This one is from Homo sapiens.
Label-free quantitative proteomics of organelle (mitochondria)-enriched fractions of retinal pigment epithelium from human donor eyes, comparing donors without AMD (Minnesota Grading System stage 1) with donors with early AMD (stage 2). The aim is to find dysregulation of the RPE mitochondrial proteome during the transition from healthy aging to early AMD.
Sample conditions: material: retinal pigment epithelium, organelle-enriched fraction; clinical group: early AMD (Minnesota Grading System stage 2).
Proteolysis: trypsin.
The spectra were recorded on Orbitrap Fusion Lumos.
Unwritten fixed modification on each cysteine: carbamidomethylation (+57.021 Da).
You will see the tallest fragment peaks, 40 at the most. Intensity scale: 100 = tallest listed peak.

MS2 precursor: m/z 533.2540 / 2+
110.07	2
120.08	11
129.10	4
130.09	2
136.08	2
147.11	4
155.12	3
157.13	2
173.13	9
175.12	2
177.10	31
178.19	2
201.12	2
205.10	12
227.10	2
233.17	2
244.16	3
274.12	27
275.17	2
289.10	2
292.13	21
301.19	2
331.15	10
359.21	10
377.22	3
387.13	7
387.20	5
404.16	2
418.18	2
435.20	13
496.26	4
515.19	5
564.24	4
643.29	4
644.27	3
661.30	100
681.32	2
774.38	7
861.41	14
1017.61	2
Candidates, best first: {"GFSIPECQK": "secure"}
Modified residues: only the fixed ones
Molecular formula: C46H72N12O15S
Mass error: -2.5 ppm
Share of listed intensity explained: 88%
Protein's organism: Homo sapiens
Neutral mass: 1064.493 Da
Order not fixed by the main ion series: G1-F2
Fragment annotation: y5 (661.30); a2 (177.10); b3-H2O (274.12); b3 (292.13); y7 (861.41); y3 (435.20); b2 (205.10); imm(F) (120.08); y5²⁺ (331.15); SI-CO internal (173.13); PEC internal (387.13); y6 (774.38); b4-H2O (387.20); PECQ internal (515.19); y1-H2O (129.10); y5-H2O (643.29); y1 (147.11); y4 (564.24); y5-NH3 (644.27); PE internal (227.10); CQ internal (289.10); y1-NH3 (130.09); y3-NH3 (418.18); SI internal (201.12); y2 (275.17)